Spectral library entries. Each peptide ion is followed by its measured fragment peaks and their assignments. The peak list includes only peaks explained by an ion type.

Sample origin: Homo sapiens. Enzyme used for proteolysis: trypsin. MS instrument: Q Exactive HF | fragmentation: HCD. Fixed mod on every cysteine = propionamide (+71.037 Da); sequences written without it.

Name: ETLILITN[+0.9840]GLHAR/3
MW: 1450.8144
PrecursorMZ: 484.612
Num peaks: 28
102.06 56 a1
110.07 105 H immonium
175.12 128 y1
187.14 162 int(TL-CO)
199.18 952 int(LI-CO)
203.10 101 a2
213.09 268 b2-H2O
215.14 129 int(TL)
227.17 464 int(LI)
231.10 107 b2
246.16 97 y2
277.16 84 y5 2+
326.17 215 b3-H2O
328.22 58 int(TLI)
334.68 147 y6 2+
344.18 86 b3
376.19 92 y7-H2O 2+
383.21 128 y3
385.20 293 y7 2+
439.25 112 b4-H2O
441.74 58 y8 2+
553.32 423 y5
651.32 60 y6-NH3
668.34 547 y6
751.38 68 y7-H2O
769.39 999 y7
882.48 210 y8
995.55 71 y9
Match probability: 0.99

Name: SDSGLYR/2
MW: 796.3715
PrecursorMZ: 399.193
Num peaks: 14
60.05 672 a1
86.10 999 L/I immonium
88.04 98 D immonium
136.08 186 Y immonium
145.06 53 int(SG)
158.09 79 y1-NH3
175.07 562 a2
175.12 380 y1
203.07 563 b2
338.18 293 y2
346.67 65 y6-H2O 2+
451.27 150 y3
508.29 309 y4
595.32 453 y5
Match probability: 0.99